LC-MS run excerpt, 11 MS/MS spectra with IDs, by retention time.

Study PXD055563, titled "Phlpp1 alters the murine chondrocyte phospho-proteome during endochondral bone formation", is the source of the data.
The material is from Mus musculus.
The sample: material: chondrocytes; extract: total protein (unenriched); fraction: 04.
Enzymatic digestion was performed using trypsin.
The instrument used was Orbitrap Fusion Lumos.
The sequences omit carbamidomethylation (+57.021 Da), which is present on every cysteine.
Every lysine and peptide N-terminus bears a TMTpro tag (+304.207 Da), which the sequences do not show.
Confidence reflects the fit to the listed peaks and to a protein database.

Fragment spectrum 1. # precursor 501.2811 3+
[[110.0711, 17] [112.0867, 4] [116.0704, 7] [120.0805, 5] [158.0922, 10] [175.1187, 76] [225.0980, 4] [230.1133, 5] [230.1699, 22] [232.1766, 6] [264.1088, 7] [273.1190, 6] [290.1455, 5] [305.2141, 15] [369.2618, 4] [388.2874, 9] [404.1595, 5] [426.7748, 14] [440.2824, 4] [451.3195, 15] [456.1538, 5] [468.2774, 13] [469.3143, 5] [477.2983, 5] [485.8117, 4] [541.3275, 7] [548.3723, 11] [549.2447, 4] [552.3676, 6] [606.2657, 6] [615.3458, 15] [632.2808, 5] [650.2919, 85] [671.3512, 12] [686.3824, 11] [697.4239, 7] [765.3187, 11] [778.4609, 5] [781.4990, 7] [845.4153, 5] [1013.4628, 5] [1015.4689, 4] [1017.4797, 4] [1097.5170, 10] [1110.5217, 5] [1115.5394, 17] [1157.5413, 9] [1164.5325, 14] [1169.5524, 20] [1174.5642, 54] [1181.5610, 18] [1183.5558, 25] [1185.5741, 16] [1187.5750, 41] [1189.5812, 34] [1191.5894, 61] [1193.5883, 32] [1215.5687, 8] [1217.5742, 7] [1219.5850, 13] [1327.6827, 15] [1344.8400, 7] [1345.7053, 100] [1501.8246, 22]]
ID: KDTQMDR
Est. probability: 99%
Fragment assignments: 112.0867 is imm. R-NH3 | 158.0922 is y1-NH3 | 175.1187 is y1 | 273.1190 is y2-NH3 | 290.1455 is y2 | 305.2141 is intact tag | 369.2618 is b1^2+ | 404.1595 is y3-NH3 | 426.7748 is b2^2+ | 477.2983 is b3^2+ | 541.3275 is b4^2+ | 549.2447 is y4 | 632.2808 is y5-H2O | 650.2919 is y5 | 765.3187 is y6 | 1501.8246 is precursor

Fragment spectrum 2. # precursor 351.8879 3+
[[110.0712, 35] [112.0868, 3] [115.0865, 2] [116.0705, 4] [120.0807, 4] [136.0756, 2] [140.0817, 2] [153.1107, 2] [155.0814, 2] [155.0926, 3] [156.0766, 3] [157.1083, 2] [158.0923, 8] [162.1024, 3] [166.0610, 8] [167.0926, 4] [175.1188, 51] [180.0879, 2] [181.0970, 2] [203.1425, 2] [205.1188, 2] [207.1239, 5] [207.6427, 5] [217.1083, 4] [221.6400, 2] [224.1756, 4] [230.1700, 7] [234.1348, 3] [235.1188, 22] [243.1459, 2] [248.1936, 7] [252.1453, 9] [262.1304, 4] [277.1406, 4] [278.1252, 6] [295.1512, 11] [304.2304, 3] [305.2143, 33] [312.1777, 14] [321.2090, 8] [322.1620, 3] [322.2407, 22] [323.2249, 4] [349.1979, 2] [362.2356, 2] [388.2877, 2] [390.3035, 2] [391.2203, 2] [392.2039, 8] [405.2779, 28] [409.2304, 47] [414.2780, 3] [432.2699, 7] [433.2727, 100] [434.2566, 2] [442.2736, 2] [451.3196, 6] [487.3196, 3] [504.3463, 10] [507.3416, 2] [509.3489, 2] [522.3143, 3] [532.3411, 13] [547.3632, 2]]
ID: GVALPHR
Est. probability: 85%
Competing matches: GAVLPHR (5%)
Fragment assignments (first sequence): 110.0712 is imm. H | 112.0868 is imm. R-NH3 | 157.1083 is y1-H2O | 158.0923 is y1-NH3 | 175.1188 is y1 | 205.1188 is y3^2+ | 295.1512 is y2-NH3 | 305.2143 is intact tag | 312.1777 is y2 | 362.2356 is b1 | 391.2203 is y3-H2O | 392.2039 is y3-NH3 | 409.2304 is y3 | 504.3463 is a3 | 522.3143 is y4 | 532.3411 is b3

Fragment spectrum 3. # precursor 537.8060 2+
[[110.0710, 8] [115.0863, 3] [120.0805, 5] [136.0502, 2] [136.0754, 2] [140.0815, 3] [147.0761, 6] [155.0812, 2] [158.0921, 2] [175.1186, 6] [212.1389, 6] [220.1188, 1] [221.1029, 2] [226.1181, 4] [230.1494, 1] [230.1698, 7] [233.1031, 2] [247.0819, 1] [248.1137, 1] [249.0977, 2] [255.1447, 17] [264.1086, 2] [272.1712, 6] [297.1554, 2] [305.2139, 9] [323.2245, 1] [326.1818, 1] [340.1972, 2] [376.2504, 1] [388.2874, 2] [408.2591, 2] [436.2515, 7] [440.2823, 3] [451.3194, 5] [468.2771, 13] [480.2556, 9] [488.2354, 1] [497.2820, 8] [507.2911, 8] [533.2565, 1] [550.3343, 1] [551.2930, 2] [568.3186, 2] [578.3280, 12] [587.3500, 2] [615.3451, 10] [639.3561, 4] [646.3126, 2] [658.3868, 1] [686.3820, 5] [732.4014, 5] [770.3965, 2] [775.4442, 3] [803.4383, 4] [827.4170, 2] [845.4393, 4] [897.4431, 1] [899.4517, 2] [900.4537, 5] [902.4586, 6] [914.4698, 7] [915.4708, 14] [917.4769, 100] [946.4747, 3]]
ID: MAAPGAPR
Est. probability: 99%
Fragment assignments: 158.0921 is y1-NH3 | 175.1186 is y1 | 226.1181 is int APG | 255.1447 is y2-NH3 | 272.1712 is y2 | 297.1554 is int AAPG | 305.2139 is intact tag | 326.1818 is y3-NH3 | 408.2591 is a1 | 436.2515 is b1 | 480.2556 is y5-NH3 | 497.2820 is y5 | 507.2911 is b2 | 550.3343 is a3 | 551.2930 is y6-NH3 | 568.3186 is y6 | 578.3280 is b3 | 639.3561 is y7 | 732.4014 is b5 | 775.4442 is a6 | 803.4383 is b6

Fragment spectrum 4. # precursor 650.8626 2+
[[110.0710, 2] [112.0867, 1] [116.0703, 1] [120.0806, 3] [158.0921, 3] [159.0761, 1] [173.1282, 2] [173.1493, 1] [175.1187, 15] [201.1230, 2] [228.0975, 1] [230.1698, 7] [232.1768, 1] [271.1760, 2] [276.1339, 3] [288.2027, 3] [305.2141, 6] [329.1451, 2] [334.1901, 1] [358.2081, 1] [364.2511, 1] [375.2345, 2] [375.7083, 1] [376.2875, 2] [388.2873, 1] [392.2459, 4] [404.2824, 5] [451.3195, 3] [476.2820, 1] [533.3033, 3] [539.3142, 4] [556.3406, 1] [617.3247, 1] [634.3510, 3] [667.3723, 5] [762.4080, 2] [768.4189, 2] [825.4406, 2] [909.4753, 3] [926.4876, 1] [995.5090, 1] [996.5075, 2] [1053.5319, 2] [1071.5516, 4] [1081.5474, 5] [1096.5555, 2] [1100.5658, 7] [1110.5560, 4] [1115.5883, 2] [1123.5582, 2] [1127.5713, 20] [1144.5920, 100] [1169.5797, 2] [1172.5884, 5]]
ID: SFQTGTSIR
Est. probability: 99%
Fragment assignments: 112.0867 is imm. R-NH3 | 120.0806 is imm. F | 158.0921 is y1-NH3 | 175.1187 is y1 | 271.1760 is y2-NH3 | 288.2027 is y2 | 305.2141 is intact tag | 358.2081 is y3-NH3 | 364.2511 is a1 | 375.2345 is y3 | 392.2459 is b1 | 476.2820 is y4 | 533.3033 is y5 | 539.3142 is b2 | 617.3247 is y6-NH3 | 634.3510 is y6 | 667.3723 is b3 | 762.4080 is y7 | 768.4189 is b4 | 825.4406 is b5 | 909.4753 is y8 | 926.4876 is b6 | 995.5090 is b7-H2O

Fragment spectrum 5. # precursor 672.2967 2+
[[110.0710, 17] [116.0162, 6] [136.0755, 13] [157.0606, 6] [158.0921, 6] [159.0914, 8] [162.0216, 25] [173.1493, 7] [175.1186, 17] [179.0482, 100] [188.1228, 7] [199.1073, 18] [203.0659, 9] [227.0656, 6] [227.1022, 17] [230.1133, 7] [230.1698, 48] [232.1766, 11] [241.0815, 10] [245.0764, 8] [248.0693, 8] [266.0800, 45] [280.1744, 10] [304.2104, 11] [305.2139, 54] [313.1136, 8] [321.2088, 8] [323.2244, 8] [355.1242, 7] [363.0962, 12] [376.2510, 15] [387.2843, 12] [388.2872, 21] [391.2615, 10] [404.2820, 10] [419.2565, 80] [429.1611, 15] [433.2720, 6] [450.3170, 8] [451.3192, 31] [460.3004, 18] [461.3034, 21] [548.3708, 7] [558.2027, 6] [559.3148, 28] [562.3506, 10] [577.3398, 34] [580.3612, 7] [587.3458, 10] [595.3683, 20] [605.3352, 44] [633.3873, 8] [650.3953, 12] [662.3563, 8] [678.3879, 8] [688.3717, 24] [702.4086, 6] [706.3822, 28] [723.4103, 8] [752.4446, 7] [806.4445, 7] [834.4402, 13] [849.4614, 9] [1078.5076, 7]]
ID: NWTQEDSC
Est. probability: 99%
Fragment assignments: 159.0914 is imm. W | 179.0482 is y1 | 248.0693 is y2-H2O | 266.0800 is y2 | 305.2139 is intact tag | 363.0962 is y3-H2O | 391.2615 is a1 | 419.2565 is b1 | 577.3398 is a2 | 605.3352 is b2 | 678.3879 is a3 | 688.3717 is b3-H2O | 706.3822 is b3 | 806.4445 is a4 | 834.4402 is b4 | 1078.5076 is b6

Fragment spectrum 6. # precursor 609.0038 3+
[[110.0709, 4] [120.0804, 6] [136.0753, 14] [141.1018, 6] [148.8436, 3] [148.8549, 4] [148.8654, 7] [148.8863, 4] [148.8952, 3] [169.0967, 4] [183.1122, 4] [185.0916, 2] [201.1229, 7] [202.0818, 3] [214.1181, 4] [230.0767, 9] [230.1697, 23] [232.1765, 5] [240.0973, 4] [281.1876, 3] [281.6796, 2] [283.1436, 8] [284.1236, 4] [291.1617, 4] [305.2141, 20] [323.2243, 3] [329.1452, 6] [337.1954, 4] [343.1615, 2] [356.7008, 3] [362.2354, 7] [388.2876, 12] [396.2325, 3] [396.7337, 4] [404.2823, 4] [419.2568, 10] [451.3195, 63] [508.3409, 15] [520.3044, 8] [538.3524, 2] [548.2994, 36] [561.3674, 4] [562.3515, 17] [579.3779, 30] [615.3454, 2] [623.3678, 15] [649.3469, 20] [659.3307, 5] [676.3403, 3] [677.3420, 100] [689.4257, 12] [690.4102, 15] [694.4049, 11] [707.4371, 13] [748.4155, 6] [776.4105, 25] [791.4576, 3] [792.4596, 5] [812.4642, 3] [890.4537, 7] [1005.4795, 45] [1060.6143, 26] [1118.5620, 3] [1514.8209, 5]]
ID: GGEEVNDLQQK
Est. probability: 99%
Fragment assignments: 202.0818 is int ND-CO | 214.1181 is int VN | 230.0767 is int ND | 281.6796 is y2-NH3^2+ | 305.2141 is intact tag | 329.1452 is int VND | 343.1615 is int EVN | 362.2354 is b1 | 419.2568 is b2 | 451.3195 is y1 | 520.3044 is a3 | 548.2994 is b3 | 561.3674 is y2-H2O | 562.3515 is y2-NH3 | 579.3779 is y2 | 649.3469 is a4 | 659.3307 is b4-H2O | 677.3420 is b4 | 689.4257 is y3-H2O | 690.4102 is y3-NH3 | 707.4371 is y3 | 748.4155 is a5 | 776.4105 is b5 | 890.4537 is b6 | 1005.4795 is b7 | 1118.5620 is b8

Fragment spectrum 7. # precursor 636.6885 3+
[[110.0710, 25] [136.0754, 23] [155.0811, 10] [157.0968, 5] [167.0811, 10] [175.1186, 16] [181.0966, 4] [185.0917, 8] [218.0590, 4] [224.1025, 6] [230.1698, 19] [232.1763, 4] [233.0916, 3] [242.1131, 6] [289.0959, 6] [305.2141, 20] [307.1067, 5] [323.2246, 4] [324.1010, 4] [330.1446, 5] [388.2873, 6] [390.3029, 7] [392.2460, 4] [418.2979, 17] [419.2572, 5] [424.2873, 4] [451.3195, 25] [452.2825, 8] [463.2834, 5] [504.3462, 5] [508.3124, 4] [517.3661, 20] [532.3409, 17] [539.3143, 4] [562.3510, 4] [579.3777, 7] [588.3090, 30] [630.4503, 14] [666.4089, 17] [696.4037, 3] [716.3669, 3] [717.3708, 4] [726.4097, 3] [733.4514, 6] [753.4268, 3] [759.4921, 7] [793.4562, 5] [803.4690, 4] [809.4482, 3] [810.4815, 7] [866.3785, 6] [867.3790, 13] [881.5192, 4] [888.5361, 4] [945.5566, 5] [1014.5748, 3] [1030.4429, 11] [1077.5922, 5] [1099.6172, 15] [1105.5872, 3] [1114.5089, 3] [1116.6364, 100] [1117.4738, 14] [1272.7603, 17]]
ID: IVIEEGCHSQK
Est. probability: 99%
Fragment assignments: 110.0710 is imm. H | 305.2141 is intact tag | 390.3029 is a1 | 418.2979 is b1 | 451.3195 is y1 | 517.3661 is b2 | 562.3510 is y2-NH3 | 579.3777 is y2 | 630.4503 is b3 | 666.4089 is y3 | 759.4921 is b4 | 803.4690 is y4 | 888.5361 is b5 | 945.5566 is b6 | 1077.5922 is a7 | 1105.5872 is b7

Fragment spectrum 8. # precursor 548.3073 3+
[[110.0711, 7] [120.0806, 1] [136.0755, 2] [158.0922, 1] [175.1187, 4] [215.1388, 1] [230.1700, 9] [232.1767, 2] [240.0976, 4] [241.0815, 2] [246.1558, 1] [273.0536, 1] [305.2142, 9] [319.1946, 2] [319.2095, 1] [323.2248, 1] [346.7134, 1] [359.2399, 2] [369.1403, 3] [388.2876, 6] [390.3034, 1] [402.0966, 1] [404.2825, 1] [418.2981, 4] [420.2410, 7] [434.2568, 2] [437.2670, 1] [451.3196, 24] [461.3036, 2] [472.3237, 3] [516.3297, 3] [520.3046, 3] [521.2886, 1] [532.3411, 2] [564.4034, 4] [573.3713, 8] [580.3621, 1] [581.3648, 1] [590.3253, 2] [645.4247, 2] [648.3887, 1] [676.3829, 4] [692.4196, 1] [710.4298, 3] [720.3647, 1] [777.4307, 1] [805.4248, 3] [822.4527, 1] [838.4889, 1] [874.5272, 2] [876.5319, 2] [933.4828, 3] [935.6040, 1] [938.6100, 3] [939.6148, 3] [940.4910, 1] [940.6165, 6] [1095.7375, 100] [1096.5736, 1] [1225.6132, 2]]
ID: LEEEQHTLLAR
Est. probability: 99%
Fragment assignments: 110.0711 is imm. H | 158.0922 is y1-NH3 | 175.1187 is y1 | 246.1558 is y2 | 305.2142 is intact tag | 346.7134 is y6-H2O^2+ | 359.2399 is y3 | 390.3034 is a1 | 418.2981 is b1 | 472.3237 is y4 | 573.3713 is y5 | 648.3887 is a3 | 676.3829 is b3 | 692.4196 is y6-H2O | 710.4298 is y6 | 777.4307 is a4 | 805.4248 is b4 | 838.4889 is y7 | 933.4828 is b5 | 1096.5736 is y9 | 1225.6132 is y10

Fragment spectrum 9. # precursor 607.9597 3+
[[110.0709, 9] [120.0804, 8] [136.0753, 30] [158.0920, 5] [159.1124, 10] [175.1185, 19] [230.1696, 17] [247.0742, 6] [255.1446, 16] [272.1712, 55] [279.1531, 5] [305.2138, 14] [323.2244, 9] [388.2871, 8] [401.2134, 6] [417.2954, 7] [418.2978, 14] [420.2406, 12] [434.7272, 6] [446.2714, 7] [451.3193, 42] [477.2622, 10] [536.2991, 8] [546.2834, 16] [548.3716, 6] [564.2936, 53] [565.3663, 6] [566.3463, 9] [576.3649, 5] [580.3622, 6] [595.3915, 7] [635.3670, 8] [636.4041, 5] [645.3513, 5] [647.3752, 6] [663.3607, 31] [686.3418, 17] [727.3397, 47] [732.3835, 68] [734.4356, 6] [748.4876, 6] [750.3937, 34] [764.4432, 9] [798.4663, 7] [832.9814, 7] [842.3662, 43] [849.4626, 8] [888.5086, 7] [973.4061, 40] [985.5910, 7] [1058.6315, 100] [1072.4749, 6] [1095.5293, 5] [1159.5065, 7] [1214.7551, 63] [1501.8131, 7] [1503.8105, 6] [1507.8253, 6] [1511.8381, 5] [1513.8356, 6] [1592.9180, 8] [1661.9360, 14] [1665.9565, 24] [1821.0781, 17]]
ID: DGSVSVMDYYEPR
Est. probability: 99%
Fragment assignments: 136.0753 is imm. Y | 158.0920 is y1-NH3 | 175.1185 is y1 | 247.0742 is int MD | 255.1446 is y2-NH3 | 272.1712 is y2 | 305.2138 is intact tag | 401.2134 is y3 | 420.2406 is b1 | 477.2622 is b2 | 536.2991 is a3 | 546.2834 is b3-H2O | 564.2936 is b3 | 635.3670 is a4 | 645.3513 is b4-H2O | 663.3607 is b4 | 727.3397 is y5 | 732.3835 is b5-H2O | 750.3937 is b5 | 842.3662 is y6 | 849.4626 is b6 | 973.4061 is y7 | 1072.4749 is y8 | 1095.5293 is b8 | 1159.5065 is y9

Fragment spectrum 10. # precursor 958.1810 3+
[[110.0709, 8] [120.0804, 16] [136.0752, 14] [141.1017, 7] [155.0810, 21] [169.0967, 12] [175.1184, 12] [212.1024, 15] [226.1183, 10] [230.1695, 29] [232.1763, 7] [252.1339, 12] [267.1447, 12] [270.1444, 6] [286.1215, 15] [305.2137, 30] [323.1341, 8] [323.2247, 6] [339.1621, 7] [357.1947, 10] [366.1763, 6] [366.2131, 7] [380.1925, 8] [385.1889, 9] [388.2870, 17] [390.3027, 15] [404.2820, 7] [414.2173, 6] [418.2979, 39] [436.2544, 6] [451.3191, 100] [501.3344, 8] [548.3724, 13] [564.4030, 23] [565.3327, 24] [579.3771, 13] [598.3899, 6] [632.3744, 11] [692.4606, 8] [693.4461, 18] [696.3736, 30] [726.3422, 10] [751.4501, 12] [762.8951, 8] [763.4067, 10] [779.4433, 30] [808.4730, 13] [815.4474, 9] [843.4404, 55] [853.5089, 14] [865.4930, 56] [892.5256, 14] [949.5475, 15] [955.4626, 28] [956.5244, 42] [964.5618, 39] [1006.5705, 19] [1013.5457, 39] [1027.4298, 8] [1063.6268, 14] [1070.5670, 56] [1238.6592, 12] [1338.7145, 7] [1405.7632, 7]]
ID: IM(+15.99)MFIGGPATQGPGMVVGDELK
Est. probability: 95%
Fragment assignments: 120.0804 is imm. F | 141.1017 is int PA-CO | 155.0810 is int GP | 169.0967 is int PA | 212.1024 is int GGP | 226.1183 is int GPA | 252.1339 is int PAT-H2O | 270.1444 is int PAT | 286.1215 is int PGM | 305.2137 is intact tag | 385.1889 is int PGMV | 390.3027 is a1 | 418.2979 is b1 | 451.3191 is y1 | 501.3344 is b2-CH4SO | 564.4030 is y2 | 565.3327 is b2 | 632.3744 is b3-CH4SO | 693.4461 is y3 | 696.3736 is b3 | 779.4433 is b4-CH4SO | 808.4730 is y4 | 815.4474 is a4 | 843.4404 is b4 | 865.4930 is y5 | 892.5256 is b5-CH4SO | 949.5475 is b6-CH4SO | 956.5244 is b5 | 964.5618 is y6 | 1006.5705 is b7-CH4SO | 1013.5457 is b6 | 1063.6268 is y7 | 1070.5670 is b7 | 1238.6592 is b9 | 1405.7632 is y11

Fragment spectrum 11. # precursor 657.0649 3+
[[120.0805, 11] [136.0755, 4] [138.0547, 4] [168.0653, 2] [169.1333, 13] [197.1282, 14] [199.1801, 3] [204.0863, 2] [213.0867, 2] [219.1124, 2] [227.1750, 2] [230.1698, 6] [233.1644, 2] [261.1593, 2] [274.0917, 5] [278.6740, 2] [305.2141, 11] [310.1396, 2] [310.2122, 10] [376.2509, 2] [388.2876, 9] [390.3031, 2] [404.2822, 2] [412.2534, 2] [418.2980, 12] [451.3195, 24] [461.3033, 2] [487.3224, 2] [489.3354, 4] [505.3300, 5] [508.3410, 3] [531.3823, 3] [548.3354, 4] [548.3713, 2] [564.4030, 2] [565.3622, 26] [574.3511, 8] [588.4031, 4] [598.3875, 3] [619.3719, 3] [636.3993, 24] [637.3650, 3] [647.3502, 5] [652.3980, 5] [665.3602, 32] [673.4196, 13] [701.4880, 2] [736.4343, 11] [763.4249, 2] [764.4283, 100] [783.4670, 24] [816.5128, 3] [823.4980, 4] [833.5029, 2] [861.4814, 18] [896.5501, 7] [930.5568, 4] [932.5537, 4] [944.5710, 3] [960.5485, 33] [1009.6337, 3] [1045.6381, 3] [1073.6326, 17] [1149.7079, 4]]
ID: LSCVPVLIFANK
Est. probability: 99%
Fragment assignments: 120.0805 is imm. F | 169.1333 is int VP-CO | 197.1282 is int VP | 199.1801 is int LI-CO | 219.1124 is int FA | 227.1750 is int LI | 233.1644 is int IF-CO | 261.1593 is int IF | 305.2141 is intact tag | 310.2122 is int PVL | 390.3031 is a1 | 418.2980 is b1 | 451.3195 is y1 | 487.3224 is b2-H2O | 505.3300 is b2 | 548.3354 is y2-NH3 | 565.3622 is y2 | 619.3719 is y3-NH3 | 636.3993 is y3 | 637.3650 is a3 | 647.3502 is b3-H2O | 665.3602 is b3 | 736.4343 is a4 | 764.4283 is b4 | 783.4670 is y4 | 861.4814 is b5 | 896.5501 is y5 | 932.5537 is a6 | 960.5485 is b6 | 1009.6337 is y6 | 1045.6381 is a7 | 1073.6326 is b7